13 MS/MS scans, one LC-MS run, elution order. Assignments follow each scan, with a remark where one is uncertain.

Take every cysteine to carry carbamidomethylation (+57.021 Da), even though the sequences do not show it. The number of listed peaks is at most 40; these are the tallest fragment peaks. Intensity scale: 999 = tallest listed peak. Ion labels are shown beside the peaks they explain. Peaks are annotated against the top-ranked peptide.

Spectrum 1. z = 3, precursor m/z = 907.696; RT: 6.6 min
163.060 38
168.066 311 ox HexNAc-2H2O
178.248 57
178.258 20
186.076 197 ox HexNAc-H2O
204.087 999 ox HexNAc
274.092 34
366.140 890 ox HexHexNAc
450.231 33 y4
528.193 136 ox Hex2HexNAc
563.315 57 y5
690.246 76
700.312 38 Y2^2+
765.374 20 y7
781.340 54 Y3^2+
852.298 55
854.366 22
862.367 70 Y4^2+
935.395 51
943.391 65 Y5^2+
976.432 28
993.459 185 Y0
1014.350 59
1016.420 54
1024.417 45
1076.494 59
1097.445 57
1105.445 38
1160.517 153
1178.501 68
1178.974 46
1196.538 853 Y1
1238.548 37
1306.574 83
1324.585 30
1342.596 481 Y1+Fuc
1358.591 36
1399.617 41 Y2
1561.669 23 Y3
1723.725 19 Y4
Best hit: NNSDISSTR carrying about 1728 Da of N-glycan of unsettled composition
Conf.: fairly confident, 90%

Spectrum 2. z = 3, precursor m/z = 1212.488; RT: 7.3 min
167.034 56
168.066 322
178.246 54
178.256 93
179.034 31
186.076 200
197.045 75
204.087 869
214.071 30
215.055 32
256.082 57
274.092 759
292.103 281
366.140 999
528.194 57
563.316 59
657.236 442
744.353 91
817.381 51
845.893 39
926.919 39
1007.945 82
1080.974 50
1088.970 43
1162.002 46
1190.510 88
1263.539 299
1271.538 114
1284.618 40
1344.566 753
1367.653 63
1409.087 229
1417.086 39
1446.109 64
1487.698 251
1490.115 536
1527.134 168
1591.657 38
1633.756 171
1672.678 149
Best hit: no confident match

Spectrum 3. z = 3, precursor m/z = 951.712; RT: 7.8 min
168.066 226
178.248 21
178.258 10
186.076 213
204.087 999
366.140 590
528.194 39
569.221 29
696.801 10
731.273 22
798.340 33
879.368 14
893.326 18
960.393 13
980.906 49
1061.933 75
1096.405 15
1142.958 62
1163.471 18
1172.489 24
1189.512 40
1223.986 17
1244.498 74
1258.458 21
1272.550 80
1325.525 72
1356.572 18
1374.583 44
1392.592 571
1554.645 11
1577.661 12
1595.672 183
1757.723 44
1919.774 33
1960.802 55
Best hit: no reliable match

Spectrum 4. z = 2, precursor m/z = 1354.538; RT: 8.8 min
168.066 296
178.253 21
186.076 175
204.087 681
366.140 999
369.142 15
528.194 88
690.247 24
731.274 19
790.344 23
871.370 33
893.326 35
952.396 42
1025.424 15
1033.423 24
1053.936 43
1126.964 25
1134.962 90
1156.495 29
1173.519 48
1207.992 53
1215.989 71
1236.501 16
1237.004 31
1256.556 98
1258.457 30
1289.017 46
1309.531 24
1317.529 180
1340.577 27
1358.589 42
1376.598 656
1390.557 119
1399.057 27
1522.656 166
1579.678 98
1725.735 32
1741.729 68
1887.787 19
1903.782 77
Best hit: unknown

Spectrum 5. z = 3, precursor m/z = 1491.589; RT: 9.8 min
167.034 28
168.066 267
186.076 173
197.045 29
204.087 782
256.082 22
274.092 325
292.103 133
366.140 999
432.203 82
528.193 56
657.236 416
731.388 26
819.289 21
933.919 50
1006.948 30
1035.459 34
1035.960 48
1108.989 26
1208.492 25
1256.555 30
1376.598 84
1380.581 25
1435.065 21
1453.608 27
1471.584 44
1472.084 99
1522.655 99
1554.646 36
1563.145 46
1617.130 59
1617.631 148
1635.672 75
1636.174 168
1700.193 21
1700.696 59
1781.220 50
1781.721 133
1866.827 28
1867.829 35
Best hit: no confident match

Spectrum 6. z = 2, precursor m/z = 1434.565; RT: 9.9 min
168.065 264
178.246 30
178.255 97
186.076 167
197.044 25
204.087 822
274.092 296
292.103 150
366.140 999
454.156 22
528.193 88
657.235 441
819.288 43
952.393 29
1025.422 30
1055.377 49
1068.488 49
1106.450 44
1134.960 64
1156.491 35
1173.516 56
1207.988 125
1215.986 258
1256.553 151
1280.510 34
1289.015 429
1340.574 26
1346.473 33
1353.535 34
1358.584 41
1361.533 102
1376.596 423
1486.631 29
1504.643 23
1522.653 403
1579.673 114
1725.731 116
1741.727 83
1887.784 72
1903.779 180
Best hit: unidentified

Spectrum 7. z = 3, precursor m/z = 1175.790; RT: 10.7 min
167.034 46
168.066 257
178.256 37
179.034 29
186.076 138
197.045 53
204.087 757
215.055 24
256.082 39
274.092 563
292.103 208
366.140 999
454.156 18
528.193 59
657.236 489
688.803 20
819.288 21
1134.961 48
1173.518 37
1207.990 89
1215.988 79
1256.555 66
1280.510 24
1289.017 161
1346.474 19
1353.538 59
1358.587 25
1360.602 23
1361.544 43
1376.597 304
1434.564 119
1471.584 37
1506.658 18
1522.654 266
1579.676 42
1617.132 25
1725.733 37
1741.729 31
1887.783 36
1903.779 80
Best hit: unidentified

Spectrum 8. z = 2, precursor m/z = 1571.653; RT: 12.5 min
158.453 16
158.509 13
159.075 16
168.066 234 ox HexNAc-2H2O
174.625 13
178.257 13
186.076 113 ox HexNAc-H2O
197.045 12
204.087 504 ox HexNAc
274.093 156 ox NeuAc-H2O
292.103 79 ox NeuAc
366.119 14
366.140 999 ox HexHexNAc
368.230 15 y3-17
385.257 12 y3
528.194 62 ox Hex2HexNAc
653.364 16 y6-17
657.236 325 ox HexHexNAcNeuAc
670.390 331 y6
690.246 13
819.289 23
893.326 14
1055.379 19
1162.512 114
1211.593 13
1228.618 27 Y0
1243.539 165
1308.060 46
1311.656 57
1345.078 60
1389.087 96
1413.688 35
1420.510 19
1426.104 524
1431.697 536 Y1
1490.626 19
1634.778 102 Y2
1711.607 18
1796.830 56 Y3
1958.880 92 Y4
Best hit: EN[Glycan:HexNAc4Hex5NeuAc1]ISDPTSPLR
Conf.: fairly confident, 90%

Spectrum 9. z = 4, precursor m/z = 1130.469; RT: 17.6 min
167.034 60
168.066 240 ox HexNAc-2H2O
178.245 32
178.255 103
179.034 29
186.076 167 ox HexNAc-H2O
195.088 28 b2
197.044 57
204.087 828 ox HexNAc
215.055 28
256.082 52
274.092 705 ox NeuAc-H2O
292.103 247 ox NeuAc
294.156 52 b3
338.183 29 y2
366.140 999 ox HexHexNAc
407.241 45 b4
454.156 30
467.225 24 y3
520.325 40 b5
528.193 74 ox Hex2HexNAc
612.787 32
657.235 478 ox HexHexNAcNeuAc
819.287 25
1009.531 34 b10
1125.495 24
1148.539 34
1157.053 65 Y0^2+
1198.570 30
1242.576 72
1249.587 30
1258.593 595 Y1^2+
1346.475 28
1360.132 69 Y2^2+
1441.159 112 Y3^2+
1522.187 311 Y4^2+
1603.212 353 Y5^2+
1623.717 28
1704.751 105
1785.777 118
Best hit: HGVIISSTVDTYEN[Glycan:HexNAc4Hex5NeuAc2]GSSVEYR with an M+1 precursor
Conf.: fairly confident, 90%

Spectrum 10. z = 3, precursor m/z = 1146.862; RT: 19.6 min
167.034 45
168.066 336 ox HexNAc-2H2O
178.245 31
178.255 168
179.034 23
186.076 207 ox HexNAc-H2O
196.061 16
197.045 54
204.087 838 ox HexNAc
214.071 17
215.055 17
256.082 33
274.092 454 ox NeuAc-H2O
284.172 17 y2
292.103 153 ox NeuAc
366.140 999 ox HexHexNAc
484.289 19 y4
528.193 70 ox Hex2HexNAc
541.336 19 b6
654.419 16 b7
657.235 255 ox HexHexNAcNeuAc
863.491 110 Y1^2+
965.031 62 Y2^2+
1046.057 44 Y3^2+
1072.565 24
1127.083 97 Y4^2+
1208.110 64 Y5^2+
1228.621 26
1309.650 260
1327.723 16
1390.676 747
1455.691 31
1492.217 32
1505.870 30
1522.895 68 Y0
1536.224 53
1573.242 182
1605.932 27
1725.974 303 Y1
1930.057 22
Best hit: VVTVAALGTN[Glycan:HexNAc4Hex5NeuAc1]ISIHK with an M+2 precursor
Conf.: fairly confident, 90%

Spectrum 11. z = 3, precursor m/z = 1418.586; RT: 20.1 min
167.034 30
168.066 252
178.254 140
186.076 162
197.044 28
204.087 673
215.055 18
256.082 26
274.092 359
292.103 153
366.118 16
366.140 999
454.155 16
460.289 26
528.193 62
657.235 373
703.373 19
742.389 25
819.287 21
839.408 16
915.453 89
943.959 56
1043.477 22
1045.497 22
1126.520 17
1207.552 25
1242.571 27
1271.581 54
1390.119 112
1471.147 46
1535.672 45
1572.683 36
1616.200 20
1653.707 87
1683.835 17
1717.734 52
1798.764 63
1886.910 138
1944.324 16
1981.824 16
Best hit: unknown

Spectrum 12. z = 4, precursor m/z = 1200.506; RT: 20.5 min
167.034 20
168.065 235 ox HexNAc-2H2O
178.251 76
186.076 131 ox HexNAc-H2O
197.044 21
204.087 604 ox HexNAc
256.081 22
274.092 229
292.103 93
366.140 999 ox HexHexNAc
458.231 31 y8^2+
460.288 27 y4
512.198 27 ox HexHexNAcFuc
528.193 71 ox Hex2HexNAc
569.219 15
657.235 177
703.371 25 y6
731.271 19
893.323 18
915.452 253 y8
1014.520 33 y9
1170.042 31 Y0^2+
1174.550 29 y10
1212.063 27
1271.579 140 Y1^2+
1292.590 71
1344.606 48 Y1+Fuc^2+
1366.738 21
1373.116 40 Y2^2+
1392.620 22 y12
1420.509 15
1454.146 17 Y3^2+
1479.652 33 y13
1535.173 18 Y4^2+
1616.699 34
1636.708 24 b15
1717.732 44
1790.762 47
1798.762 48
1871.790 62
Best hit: GLTFQQNASSMCVPDQDTAIR plus an N-glycan near 2458 Da; its composition is open, taking the precursor as the M+2 isotope peak
Conf.: fairly confident, 90%

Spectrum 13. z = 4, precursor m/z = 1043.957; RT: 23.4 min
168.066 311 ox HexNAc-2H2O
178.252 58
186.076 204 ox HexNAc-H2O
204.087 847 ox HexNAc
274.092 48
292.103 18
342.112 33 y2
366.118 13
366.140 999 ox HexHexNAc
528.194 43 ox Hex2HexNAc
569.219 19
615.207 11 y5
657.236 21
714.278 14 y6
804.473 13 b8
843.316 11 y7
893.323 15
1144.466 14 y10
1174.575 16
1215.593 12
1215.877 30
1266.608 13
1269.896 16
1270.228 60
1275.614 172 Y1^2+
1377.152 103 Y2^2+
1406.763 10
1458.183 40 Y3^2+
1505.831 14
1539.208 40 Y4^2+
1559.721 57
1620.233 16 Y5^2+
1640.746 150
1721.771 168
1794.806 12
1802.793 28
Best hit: LAGKPTHVNVSVVMAEVDGTCY carrying about 1826 Da of N-glycan of unsettled composition
Conf.: fairly confident, 90%

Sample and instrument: This one is from Homo sapiens. Site-specific N-glycosylation of plasma IgG was profiled in healthy controls and patients with chronic kidney disease (diabetic kidney disease, IgA nephropathy, membranous nephropathy) using intact N-glycopeptide analysis. A combined EThcD-sceHCD fragmentation method was compared with EThcD or sceHCD alone on pooled QC samples. The sample: material: blood plasma IgG; clinical group: healthy control. Digestion: trypsin. Instrument = Orbitrap Fusion Lumos; fragmentation = HCD.